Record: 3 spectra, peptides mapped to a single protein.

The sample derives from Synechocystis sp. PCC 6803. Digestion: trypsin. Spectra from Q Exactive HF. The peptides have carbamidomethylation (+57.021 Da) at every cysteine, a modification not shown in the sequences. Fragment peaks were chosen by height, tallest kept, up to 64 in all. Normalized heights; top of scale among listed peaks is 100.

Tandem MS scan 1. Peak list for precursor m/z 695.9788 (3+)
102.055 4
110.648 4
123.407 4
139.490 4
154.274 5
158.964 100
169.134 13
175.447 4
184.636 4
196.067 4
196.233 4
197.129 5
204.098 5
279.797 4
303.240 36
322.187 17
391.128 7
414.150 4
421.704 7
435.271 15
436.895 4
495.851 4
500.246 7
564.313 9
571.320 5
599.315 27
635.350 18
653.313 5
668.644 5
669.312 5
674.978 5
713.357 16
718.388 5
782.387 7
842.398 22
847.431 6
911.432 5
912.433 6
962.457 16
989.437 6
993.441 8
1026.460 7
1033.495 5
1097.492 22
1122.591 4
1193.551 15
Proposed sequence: DRDLVNEM[+15.9949]ADEM[+15.9949]AEIFR
Chance of being right: 99%
Explained peaks: 102.06 imm(E), 322.19 y2, 391.13 int NEM[+15.9949], 421.70 b7 2+, 435.27 y3, 500.25 b4, 564.31 y4, 571.32 a5, 599.32 b5, 635.35 y5, 713.36 b6, 718.39 y6-CH4SO, 782.39 y6, 842.40 b7, 847.43 y7-CH4SO, 911.43 y7, 912.43 y7 iso1, 962.46 y8-CH4SO, 989.44 b8, 1026.46 y8, 1033.50 y9-CH4SO, 1097.49 y9

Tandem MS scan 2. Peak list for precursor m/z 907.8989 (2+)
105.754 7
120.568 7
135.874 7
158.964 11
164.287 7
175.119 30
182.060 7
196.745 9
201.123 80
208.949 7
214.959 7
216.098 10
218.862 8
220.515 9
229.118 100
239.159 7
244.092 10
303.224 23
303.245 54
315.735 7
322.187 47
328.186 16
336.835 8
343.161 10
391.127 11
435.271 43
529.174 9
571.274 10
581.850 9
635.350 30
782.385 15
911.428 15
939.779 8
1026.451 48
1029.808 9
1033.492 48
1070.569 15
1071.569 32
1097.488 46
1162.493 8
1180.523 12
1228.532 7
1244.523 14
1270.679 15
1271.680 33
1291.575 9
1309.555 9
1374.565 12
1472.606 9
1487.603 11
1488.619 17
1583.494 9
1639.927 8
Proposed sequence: DLVNEM[+15.9949]ADEM[+15.9949]AEIFR
Chance of being right: 99%
Explained peaks: 175.12 y1, 201.12 a2, 216.10 int NE-CO, 229.12 b2, 244.09 int NE, 322.19 y2, 328.19 b3, 343.16 int VNE, 391.13 int NEM[+15.9949], 435.27 y3, 571.27 b5, 635.35 y5, 782.39 y6, 911.43 y7, 1026.45 y8, 1033.49 y9-CH4SO, 1097.49 y9, 1180.52 y10-CH4SO, 1244.52 y10, 1487.60 y12, 1488.62 y12 iso1

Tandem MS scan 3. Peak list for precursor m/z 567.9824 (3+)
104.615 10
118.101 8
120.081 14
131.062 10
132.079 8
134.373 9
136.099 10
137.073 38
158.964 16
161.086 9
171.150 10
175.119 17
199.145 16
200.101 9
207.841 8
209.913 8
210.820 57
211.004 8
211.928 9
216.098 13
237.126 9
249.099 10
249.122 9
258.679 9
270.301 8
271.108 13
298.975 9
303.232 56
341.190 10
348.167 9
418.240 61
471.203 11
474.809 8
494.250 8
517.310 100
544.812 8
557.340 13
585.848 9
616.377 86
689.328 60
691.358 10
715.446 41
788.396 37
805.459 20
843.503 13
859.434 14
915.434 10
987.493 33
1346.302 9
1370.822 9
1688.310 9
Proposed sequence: KM[+15.9949]NGLEVAQVVVGSVR
Chance of being right: 99%
Explained peaks: 171.15 int VV-CO, 175.12 y1, 199.15 int VV, 200.10 int AQ, 418.24 y4, 494.25 b9 2+, 517.31 y5, 616.38 y6, 689.33 b6, 715.45 y7, 788.40 b7, 843.50 y8, 859.43 b8, 987.49 b9

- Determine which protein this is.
  Small ribosomal subunit protein bS1A (rps1A, P73530).

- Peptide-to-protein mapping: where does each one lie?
  KMNGLEVAQVVVGSVR (189-204), DRDLVNEMADEMAEIFR (276-292), DLVNEMADEMAEIFR (278-292).

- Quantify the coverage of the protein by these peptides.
  They cover 33 of 328 residues (10%).